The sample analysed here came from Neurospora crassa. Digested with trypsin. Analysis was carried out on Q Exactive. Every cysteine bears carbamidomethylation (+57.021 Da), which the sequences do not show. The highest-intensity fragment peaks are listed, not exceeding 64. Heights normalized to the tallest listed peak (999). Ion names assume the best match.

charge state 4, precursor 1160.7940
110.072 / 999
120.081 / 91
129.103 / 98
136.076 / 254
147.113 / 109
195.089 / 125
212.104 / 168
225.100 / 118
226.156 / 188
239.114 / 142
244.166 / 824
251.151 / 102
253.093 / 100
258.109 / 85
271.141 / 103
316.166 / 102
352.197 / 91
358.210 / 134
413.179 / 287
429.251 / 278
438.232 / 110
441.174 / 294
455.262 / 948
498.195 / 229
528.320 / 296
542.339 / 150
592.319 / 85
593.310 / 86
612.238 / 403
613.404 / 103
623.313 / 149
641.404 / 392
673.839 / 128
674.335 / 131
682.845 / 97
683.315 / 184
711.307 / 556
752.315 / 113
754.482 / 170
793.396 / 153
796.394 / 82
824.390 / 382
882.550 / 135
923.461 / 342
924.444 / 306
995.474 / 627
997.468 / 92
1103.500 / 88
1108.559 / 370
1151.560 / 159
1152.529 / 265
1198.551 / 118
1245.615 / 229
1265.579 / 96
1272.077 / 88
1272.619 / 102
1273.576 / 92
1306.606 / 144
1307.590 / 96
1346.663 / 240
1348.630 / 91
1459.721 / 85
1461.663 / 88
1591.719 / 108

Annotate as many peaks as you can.
y1 +K (147.11); y2 +P (244.17); y3 +N (358.21); y4 +P (455.26); y5 +H (592.32); y7 +NS (793.40); y8 +M (924.44); y9 +A (995.47); y10 +L (1108.56); y11 +H (1245.62); y11^2 (623.31); y12 +T (1346.66); y12^2 (673.84); b4 (441.17); b5 +G (498.20); b6 +N (612.24); b7 +V (711.31); b8 +L (824.39); b9 +V (923.46); b11 +LD (1151.56); b13^2 +NV (682.85); y1-18 (129.10); y2-18 (226.16); y4-17 (438.23); y17-17^2 (997.47); b13-17^2 (674.34); b23-18^2 (1306.61); a4 (413.18); a7 (683.32); a8 (796.39); HG internal (195.09); PN internal (212.10); SH internal (225.10); TH internal (239.11); HL internal (251.15); DH internal (253.09); QE internal (258.11); GNV internal (271.14); ITH internal (352.20); imm. H (110.07); imm. F (120.08); imm. Y (136.08)

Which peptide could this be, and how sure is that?
STDHGNVLVLDNVIQCTERDEFSYQEMITHLAMNSHPNPK (99%)